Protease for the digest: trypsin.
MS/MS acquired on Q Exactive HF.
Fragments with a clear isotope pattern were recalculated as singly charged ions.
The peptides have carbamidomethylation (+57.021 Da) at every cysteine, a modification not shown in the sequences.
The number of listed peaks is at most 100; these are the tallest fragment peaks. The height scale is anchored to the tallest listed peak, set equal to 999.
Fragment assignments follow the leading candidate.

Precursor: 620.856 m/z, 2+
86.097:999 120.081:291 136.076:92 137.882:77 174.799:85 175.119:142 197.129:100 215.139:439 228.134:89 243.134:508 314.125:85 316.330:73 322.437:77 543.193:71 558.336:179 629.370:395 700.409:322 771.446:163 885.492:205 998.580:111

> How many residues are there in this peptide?
Length: 13 residues.

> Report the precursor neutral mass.
In daltons, 1239.697, from (m/z − 1.00728) × 2.

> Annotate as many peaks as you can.
y1 (175.12), y6 (558.34), y7 (629.37), y8 (700.41), y9 (771.45), y10 (885.49), y11 (998.58), b2 (243.13), a2 (215.14), int LN (228.13), imm(L/I) (86.10)

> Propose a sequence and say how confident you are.
ELLNAAAGGVGIR (99%)

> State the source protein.
AMP-dependent synthetase/ligase domain-containing protein (SMACR_02381, A0A8S8ZQL4), residues 218 to 230.

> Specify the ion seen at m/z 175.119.
m/z 175.119 is due to y1, that is, the last residue (R), charge 1+.

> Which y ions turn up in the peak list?
y1, y6, y7, y8, y9, y10 and y11.